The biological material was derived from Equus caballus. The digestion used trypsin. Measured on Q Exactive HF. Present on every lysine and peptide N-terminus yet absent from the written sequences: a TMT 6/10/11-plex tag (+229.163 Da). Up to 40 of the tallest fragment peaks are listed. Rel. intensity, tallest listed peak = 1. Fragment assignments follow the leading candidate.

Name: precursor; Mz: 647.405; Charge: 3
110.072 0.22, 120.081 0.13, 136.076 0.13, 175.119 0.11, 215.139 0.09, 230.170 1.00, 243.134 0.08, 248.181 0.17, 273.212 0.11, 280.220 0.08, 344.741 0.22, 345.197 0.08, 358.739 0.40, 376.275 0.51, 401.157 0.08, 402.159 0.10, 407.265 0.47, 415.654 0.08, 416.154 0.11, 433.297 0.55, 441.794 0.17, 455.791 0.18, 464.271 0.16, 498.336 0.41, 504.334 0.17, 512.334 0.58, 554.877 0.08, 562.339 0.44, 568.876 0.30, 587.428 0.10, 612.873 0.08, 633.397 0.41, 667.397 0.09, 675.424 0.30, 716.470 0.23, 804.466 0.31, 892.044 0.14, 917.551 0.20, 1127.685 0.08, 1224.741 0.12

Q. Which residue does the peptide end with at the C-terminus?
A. Lysine, written K.

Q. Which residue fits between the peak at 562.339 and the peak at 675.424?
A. With a residue mass of 113.084, leucine or isoleucine (L/I) matches the gap of 113.085.

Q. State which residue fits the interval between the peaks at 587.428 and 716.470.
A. Measured gap 129.042 versus residue mass 129.043: a match to glutamate (E).

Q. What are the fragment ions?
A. y1+ +K (376.275); y2+ +G (433.297); y3+ +E (562.339); y4+ +L (675.424); y5+ +E (804.466); y6+ +L (917.551); y8+ +PL (1127.685); y9+ +P (1224.741); y9++ (612.873); b1+ +K (587.428); b2+ +E (716.470); b2++ (358.739); b3++ +P (407.265); b4++ +P (455.791); b5++ +L (512.334); b6++ +L (568.876); b7++ +E (633.397); int(LE-CO) (215.139); int(LE) (243.134); tag ion (230.170)

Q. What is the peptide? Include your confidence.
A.
* KEPPLLELEGK [near certain]

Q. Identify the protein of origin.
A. Adenylyl cyclase-associated protein (A0A9L0R5P4), residues 334 to 344; the same sequence is also encoded elsewhere (other genes: 2).